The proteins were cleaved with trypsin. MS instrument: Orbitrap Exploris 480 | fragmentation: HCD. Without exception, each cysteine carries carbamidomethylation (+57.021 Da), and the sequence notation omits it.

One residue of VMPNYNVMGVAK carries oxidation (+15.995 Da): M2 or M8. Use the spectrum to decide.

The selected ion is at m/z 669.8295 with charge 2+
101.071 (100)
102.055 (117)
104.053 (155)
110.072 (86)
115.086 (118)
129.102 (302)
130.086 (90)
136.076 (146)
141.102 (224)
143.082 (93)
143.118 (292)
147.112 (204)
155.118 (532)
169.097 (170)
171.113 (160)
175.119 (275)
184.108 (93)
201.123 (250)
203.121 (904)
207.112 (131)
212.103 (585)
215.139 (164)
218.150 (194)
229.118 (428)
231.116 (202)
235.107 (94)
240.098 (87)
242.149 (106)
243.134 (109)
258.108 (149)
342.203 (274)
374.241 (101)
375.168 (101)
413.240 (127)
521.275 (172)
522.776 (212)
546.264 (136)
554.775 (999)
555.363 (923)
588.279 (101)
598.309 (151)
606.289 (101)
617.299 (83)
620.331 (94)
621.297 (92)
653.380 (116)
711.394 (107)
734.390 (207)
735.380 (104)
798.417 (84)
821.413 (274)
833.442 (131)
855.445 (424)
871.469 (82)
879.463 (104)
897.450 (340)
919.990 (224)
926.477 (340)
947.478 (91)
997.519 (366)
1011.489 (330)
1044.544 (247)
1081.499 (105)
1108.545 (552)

The modification resides on M8; written in full, VMPNYNVM[+15.9949]GVAK. Evidence: y10^2+ at 554.775, y8 at 897.450 and y10 at 1108.545. Fits M8. Does not fit M2.

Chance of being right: 99%
Peak assignments: 104.05: immonium M, 129.10: y1-18, 130.09: y1-17, 136.08: immonium Y, 147.11: y1, 201.12: y2-17, 203.12: a2, 218.15: y2, 231.12: b2, 374.24: y4, 375.17: int(PNY), 521.28: y5, 522.78: y10-64^2+, 546.26: y10-17^2+, 554.78: y10^2+, 588.28: int(PNYNV), 734.39: y7, 897.45: y8, 1011.49: y9, 1044.54: y10-64, 1108.55: y10
Probable co-eluting peptide: DLLAAGSLSAGHAR (2+), giving 175.12: y1, 229.12: b2, 342.20: b3, 413.24: b4, 598.31: y6, 798.42: y8, 855.45: y9, 926.48: y10, 997.52: y11